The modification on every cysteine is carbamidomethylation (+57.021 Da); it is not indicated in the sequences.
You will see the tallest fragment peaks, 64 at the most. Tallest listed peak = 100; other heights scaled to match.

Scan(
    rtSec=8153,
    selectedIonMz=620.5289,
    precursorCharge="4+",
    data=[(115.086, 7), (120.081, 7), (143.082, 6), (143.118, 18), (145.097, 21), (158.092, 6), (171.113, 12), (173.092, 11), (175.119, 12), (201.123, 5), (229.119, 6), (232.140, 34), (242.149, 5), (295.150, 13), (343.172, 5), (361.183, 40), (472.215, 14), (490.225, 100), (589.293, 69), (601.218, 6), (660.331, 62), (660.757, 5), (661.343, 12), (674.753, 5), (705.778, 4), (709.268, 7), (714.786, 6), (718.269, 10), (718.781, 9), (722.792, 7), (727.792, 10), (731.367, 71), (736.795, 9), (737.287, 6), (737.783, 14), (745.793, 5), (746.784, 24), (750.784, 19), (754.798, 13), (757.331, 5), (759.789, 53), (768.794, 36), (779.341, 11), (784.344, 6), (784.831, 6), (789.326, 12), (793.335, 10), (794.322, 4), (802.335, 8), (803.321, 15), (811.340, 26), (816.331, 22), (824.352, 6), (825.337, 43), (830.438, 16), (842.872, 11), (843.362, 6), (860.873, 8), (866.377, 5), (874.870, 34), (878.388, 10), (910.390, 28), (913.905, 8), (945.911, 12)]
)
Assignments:
175.119	y(1)
232.140	y(2)
361.183	y(3)
490.225	y(4)
589.293	y(5)
295.150	y(5) 2+
660.331	y(6)
731.367	y(7)
830.438	y(8)
866.377	y(16) 2+
173.092	b(2)
158.092	y(1)-NH3
343.172	y(3)-H2O
472.215	y(4)-H2O
145.097	a(2)
115.086	int AA-CO
143.082	int AA
143.118	int VA-CO
171.113	int VA
201.123	int VE-CO
229.119	int VE
242.149	int VAA
120.081	imm(F)
Match: TASEM(ox)VLADDNFSTIVAAVEEGR and a calcium ion in place of two protons (+37.947 Da), position not fixed by the fragments
Est. probability: 0.40
Competing matches: another sequence or form (confidence 0.60)

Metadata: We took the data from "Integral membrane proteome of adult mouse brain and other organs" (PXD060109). This one is from Mus musculus. Experimental condition: genotype: wild type; material: skeletal muscle; extract: integral membrane fraction (carbonate-extracted); time: adult. The digest was prepared with trypsin.